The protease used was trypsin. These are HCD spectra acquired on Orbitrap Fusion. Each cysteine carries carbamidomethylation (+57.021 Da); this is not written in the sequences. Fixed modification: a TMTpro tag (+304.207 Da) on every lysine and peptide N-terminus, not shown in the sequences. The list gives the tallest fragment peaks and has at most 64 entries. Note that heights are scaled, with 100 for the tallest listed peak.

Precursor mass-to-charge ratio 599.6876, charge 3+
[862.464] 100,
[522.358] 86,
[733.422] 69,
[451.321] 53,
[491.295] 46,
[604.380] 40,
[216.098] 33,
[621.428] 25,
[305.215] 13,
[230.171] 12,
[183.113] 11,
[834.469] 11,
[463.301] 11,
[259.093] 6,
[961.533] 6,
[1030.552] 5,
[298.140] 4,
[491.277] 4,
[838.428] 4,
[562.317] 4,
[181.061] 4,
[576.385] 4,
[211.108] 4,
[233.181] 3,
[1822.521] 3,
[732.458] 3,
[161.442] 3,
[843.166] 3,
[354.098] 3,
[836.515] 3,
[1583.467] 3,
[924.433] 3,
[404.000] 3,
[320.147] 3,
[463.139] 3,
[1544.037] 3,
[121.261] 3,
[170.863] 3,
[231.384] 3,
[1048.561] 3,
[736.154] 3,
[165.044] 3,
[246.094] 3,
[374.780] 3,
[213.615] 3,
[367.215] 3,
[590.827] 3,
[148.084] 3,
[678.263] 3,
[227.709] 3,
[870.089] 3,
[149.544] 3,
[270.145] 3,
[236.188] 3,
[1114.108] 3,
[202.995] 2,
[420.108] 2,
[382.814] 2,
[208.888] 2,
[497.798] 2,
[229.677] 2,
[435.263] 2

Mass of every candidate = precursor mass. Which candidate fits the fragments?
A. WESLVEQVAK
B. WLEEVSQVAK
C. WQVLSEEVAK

Selected: B, WLEEVSQVAK. Matched b and y ions: 5 for A, 10 for B and 4 for C.

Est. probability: 99%
Marked peaks:
216.10  internal SQ
259.09  internal EE
305.22  tag ion
451.32  y1
463.30  a1
491.30  b1
522.36  y2
576.39  a2
604.38  b2
621.43  y3
732.46  y4-NH3
733.42  b3
834.47  a4
836.52  y5
862.46  b4
961.53  b5
1030.55  b6-H2O
1048.56  b6